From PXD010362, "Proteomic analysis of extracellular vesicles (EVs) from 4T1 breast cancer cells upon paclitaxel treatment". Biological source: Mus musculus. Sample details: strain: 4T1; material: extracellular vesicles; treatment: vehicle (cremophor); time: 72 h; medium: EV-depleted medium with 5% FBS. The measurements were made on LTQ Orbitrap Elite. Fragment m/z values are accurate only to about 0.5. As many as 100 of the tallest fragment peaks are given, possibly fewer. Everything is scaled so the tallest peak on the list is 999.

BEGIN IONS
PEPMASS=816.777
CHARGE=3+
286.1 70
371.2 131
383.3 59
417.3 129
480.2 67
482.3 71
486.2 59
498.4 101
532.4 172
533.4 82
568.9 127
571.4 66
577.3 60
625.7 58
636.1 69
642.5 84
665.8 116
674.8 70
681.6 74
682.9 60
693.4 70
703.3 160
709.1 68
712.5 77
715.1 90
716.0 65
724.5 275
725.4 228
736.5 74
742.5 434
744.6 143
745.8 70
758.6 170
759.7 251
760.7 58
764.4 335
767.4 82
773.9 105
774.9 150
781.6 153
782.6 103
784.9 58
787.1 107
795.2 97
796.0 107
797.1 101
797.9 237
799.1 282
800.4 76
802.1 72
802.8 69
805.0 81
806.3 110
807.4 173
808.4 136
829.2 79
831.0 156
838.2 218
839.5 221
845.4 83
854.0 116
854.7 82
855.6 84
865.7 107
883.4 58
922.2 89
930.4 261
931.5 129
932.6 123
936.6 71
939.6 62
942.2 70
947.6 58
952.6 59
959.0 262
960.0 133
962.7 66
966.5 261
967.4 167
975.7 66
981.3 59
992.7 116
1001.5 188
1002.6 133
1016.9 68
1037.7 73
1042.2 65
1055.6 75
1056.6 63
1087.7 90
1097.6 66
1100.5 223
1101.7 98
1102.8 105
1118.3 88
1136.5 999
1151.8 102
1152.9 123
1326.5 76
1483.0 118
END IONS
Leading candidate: MERPGPGIKPGEVVATSPLPC(+57.02)KK, probability 99%
Modifications: carbamidomethylation on C21; Formula: C107H182N30O31S2; Calculated mass: 2447.3029 Da; Bonds covered: 11 of 22; Species: Mus musculus; Order not fixed by the main ion series: M1-G5, P6-I8, G11-V13, P18-C21
Assignments:
| m/z | ion |
|---|---|
| 742.5 | y6 |
| 829.2 | y7 |
| 930.4 | y8 |
| 1001.5 | y9 |
| 1100.5 | y10 |
| 693.4 | y13++ |
| 1483.0 | y14 |
| 806.3 | y15++ |
| 939.6 | y18++ |
| 571.4 | b5 |
| 286.1 | b5++ |
| 838.2 | b8 |
| 966.5 | b9 |
| 674.8 | b13++ |
| 1087.7 | b21++ |
| 1151.8 | b22++ |
| 486.2 | a4 |
| 532.4 | y4 or b10++ |
| 959.0 | b19++ or y19-H2O++ |
| 931.5 | y8 isotope |
| 967.4 | b9 isotope |
| 1002.6 | y9 isotope |